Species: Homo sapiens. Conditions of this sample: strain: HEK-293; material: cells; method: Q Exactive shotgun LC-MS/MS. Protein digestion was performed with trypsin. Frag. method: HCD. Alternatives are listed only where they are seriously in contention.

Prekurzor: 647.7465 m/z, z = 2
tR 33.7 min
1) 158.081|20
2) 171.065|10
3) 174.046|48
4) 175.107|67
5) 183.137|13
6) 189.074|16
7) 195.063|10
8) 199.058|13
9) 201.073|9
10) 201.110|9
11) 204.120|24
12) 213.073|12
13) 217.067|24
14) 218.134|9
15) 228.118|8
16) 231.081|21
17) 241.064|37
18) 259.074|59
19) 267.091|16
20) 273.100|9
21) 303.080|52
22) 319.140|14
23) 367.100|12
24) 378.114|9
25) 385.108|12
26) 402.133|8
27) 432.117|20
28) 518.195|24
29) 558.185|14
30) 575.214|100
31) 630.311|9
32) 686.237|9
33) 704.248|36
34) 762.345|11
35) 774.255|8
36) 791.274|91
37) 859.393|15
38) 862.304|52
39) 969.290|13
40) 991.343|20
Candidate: (carb)-MEEASEGGGNDR
Match confidence: tentative, 60%
Other contenders: none in contention
Observed mass: 1293.478 Da
Peak annotations: no ion series assigned